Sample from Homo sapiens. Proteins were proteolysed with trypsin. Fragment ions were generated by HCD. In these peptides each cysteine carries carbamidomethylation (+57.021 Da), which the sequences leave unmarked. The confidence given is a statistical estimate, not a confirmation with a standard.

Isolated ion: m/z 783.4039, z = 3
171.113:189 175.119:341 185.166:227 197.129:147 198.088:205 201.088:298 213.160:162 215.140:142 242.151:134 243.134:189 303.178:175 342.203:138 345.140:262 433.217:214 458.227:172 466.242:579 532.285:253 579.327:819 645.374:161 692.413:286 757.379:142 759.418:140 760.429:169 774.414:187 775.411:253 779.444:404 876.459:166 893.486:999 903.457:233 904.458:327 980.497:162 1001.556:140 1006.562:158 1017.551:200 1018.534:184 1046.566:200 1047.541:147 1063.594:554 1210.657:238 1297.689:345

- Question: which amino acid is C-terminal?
  Arginine, R.

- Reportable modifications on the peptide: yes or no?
  No, none to report.

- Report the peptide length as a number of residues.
  21 residues long.

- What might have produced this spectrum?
  GSAEIVAEFFSFGINSILYQR (confidence 0.99)

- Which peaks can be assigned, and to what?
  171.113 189 VA internal
175.119 341 y1
185.166 227 IV-CO internal
197.129 147 n/a
198.088 205 b3-H2O
201.088 298 AE internal
213.160 162 IV internal
215.140 142 EI-CO internal
242.151 134 n/a
243.134 189 EI internal
303.178 175 y2
342.203 138 EIV internal
345.140 262 b4
433.217 214 n/a
458.227 172 b5
466.242 579 y3
532.285 253 n/a
579.327 819 y4
645.374 161 n/a
692.413 286 y5
757.379 142 b8
759.418 140 n/a
760.429 169 n/a
774.414 187 n/a
775.411 253 n/a
779.444 404 y6
876.459 166 y7-NH3
893.486 999 y7
903.457 233 n/a
904.458 327 b9
980.497 162 n/a
1001.556 140 n/a
1006.562 158 y8
1017.551 200 n/a
1018.534 184 n/a
1046.566 200 y9-NH3
1047.541 147 n/a
1063.594 554 y9
1210.657 238 y10
1297.689 345 y11

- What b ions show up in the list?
  b4, b5, b8 and b9.

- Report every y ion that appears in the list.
  y1, y2, y3, y4, y5, y6, y7, y8, y9, y10 and y11.